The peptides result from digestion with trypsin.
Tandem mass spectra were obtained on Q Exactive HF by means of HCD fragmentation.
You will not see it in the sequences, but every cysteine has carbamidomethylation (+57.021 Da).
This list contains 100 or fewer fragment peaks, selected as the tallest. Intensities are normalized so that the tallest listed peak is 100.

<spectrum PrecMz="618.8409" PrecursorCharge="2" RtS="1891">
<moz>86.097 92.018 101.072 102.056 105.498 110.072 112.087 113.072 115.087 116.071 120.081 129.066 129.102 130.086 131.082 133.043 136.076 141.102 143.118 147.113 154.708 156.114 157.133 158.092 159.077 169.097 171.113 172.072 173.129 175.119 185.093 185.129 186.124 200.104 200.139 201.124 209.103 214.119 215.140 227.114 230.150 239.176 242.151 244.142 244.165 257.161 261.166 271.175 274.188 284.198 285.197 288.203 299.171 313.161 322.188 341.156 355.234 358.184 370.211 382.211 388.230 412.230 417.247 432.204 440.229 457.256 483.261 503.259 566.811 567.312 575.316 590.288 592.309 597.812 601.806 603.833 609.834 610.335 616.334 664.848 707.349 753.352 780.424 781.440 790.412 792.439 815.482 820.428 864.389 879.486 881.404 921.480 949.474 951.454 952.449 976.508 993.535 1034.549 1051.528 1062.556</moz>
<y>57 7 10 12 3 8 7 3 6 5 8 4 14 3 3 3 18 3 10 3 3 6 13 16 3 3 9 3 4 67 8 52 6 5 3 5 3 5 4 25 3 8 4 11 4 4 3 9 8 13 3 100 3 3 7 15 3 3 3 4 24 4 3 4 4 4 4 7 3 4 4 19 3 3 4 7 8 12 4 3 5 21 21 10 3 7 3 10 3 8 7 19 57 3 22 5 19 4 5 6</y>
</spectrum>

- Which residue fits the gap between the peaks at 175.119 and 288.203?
  The gap amounts to 113.084; the matching residue is leucine or isoleucine (L/I) at residue mass 113.084.

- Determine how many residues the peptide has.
  10 amino acid residues.

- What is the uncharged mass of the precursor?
  (m/z − 1.00728) × 2 = 1235.667 Da.

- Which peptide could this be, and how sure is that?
  SRNVYSLEIR (almost certain)

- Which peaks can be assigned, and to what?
  288.203 y2 | 175.119 y1 | 949.474 b8 | 86.097 Imm-L/I | 227.114 b2-NH3 | 780.424 y6 | 921.480 a8 | 993.535 y8 | 136.076 Imm-Y | 158.092 y1-NH3 | 341.156 b3-NH3 | 102.056 Imm-E | 610.335 precursor-NH3^2 | 244.142 b2 | 820.428 b7 | 271.175 y2-NH3 | 879.486 y7 | 609.834 precursor-H2O^2 | 792.439 a7 | 112.087 Imm-R-NH3 | 1062.556 b9 | 186.124 int. NV-CO | 214.119 int. NV | 976.508 y8-NH3 | 201.124 int. SL | 707.349 b6 | 440.229 b4-NH3 | 575.316 y9^2 | 173.129 int. SL-CO | 567.312 y9-NH3^2+i | 457.256 b4 | 566.811 y9-NH3^2 | 417.247 y3 | 358.184 b3
Likely co-fragmented peptide: IAVAQYSDNVR (2+, m/z 618.32): 185.129 b2 | 274.188 y2 | 284.198 b3 | 355.234 b4 | 388.230 y3 | 503.259 y4 | 590.288 y5 | 753.352 y6 | 952.449 y8